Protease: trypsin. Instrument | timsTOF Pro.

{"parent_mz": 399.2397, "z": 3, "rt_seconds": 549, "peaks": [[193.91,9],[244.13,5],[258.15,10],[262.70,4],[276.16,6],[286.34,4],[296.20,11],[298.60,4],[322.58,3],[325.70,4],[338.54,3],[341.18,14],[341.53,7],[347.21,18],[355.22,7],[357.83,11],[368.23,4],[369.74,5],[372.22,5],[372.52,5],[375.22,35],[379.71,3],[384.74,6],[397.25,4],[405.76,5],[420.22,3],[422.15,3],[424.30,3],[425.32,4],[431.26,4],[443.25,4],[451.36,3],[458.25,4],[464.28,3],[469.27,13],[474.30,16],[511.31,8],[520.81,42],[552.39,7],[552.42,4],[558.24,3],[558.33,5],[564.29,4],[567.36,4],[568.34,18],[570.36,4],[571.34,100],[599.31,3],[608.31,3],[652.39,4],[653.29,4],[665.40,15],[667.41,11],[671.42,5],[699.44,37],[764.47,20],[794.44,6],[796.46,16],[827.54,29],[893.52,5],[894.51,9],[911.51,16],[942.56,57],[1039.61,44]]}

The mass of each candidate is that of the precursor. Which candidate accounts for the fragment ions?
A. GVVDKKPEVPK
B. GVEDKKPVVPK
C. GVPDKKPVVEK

Result: C, GVPDKKPVVEK. Looking at matched b and y ions, we get 1 for A, 1 for B and 8 for C.

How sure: 0.99
Matched peaks: int DK 244.13, y2-H2O 258.15, y2 276.16, int PVV 296.20, int PDK 341.18, y9+++ 347.21, y3 375.22, y7-NH3++ 405.76, y4 474.30, y9-H2O++ 511.31, y5 571.34, int PDKKPV 665.40, y6 699.44, y7 827.54, y8 942.56, y9 1039.61